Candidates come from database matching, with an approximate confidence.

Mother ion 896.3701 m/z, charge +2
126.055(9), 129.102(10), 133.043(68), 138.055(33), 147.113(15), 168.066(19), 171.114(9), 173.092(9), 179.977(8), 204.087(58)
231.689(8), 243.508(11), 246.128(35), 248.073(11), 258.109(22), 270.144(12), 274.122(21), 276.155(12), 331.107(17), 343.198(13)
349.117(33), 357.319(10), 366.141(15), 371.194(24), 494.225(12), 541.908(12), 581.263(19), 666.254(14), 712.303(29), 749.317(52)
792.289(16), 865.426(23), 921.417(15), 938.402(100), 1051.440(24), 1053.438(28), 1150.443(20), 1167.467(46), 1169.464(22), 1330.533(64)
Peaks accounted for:
y1: 147.113
y2: 276.155
y4: 494.225
y5: 581.263
y6: 712.303
y8: 938.402
y9: 1053.438
y10: 1167.467
y11: 1330.533
b3: 349.117
y1-H2O: 129.102
y10-NH3: 1150.443
b3-H2O: 331.107
int C[Carbamidomethyl]L-CO: 246.128
int SC[Carbamidomethyl]: 248.073
int C[Carbamidomethyl]L: 274.122
C(cam) immonium: 133.043
Hits: {"TSC[Carbamidomethyl]LYNDPEMSSMEK": 0.99}
Modified residues: carbamidomethylation on C3; Calculated monoisotopic mass: 1790.7161 Da; Bonds covered: 10 of 14; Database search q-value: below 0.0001; Protein match: Protein prune homolog 2 (Prune2, Q52KR3); Organism: Mus musculus; Neutral mass: 1790.726 Da; Residues the ladder does not order: T1-C3, P8-E9, S12-M13

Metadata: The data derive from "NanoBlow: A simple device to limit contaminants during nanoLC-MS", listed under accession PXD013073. The sample analysed here came from Mus musculus. Experimental condition: material: brain tryptic digest; dose: 100 ng peptide injected. enzyme=trypsin. Note that the data were acquired on Q Exactive with HCD fragmentation.